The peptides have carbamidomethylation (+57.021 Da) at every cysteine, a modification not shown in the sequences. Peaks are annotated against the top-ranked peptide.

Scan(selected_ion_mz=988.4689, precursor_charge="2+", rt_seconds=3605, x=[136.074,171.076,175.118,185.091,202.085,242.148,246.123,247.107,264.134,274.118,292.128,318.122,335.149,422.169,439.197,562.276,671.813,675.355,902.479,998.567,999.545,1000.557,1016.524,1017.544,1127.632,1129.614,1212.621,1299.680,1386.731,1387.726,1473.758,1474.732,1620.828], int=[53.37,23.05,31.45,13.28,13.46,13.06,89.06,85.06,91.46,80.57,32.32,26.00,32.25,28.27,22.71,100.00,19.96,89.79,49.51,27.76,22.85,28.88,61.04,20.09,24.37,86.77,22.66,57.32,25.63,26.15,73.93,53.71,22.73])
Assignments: {"562.276": "y(4)", "264.134": "a(2)", "675.355": "y(5)", "1129.614": "y(9)", "274.118": "b(2)-H2O", "1016.524": "y(8)", "1299.680": "y(11)-CH4SO", "136.074": "Y immonium", "902.479": "y(7)", "292.128": "b(2)", "335.149": "y(2)", "175.118": "y(1)", "422.169": "b(3)-NH3", "318.122": "y(2)-NH3", "439.197": "b(3)"}
Shortlist: {"QYFSSSM(ox)LNNIINLCR": "99%"}
Calculated mass: 1974.9292 Da; Precursor error: -3.0 ppm; Intensity explained: 58%; Backbone bonds with an ion: 9 of 15; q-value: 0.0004; Protein: Plakophilin-1 (PKP1, Q13835); Protein's organism: Homo sapiens; Neutral mass: 1974.923 Da

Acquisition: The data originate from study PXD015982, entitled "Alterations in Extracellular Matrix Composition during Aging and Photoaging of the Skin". Species of origin: Homo sapiens. Experimental condition: material: skin, inner arm (sun-protected). Digestion: trypsin. MS/MS acquired on LTQ Orbitrap Velos.